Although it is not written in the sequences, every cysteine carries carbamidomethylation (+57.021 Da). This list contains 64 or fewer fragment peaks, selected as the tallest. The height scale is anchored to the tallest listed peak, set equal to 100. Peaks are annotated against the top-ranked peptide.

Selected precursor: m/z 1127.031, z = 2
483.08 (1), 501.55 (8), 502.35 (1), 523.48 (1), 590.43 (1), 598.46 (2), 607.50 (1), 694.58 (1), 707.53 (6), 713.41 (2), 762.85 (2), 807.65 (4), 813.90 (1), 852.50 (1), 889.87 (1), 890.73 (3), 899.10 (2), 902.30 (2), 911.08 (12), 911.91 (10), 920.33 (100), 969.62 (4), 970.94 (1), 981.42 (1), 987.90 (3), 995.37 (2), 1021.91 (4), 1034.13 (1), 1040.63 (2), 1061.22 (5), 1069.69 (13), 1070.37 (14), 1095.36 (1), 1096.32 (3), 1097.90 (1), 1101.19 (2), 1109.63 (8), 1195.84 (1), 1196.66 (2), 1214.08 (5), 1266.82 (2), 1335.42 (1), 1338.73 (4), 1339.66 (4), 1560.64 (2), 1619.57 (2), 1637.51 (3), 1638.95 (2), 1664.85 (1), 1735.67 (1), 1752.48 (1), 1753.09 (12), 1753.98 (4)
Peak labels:
501.55  y4
987.90  y8
1214.08  y10 +PE
707.53  y12^2 +AE
807.65  y14^2 +AE
920.33  y17^2 +GPA
1069.69  y20^2 +ALD
1753.09  b17
969.62  y8-H2O
911.08  y17-H2O^2
1109.63  a12
502.35  y4 M+1
1753.98  b17 M+1
Candidate peptides:
#1 DALDGPAAEAEPEHSFDGLRR (0.99)
Modifications: none
Chemical formula: C95H145N29O35
Matched intensity: 66%
Bond coverage: 7 of 20
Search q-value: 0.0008
Species: Homo sapiens
Measured neutral mass: 2252.047 Da
Order taken from the database: A2-D4, G5-A7, A8-E9, A10-E11, P12-E13, H14-D17, G18-R21

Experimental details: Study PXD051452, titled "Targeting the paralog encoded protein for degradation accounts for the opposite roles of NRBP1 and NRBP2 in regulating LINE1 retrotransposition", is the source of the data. The sample is from Homo sapiens. Experimental condition: strain: MCF-7; material: cells; extract: immunoprecipitate, in-gel trypsin digest. Proteolysis: trypsin. Expect fragment mass errors of up to 0.5 m/z.